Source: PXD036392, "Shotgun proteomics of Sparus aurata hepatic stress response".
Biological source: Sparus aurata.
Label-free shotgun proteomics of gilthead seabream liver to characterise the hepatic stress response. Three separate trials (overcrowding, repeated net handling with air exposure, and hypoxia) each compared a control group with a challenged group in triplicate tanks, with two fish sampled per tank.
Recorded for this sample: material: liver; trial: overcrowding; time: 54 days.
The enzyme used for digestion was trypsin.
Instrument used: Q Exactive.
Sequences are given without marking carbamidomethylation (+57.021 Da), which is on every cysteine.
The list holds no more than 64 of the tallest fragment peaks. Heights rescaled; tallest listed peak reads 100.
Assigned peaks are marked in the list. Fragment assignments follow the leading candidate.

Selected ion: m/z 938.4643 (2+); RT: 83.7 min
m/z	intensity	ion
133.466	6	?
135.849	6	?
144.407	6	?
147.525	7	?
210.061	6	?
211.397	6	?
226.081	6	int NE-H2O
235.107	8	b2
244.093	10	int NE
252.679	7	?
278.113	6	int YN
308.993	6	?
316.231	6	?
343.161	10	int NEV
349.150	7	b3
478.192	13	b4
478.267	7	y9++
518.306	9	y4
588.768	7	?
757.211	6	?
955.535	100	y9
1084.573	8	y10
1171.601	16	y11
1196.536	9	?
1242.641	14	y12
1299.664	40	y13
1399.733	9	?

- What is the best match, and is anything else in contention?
  AYNEVGASEPGPVSPVFR
Match probability: 99%

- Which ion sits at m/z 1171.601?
  The identity of the m/z 1171.601 peak is y11: the last 11 residues (SEPGPVSPVFR), charge 1+.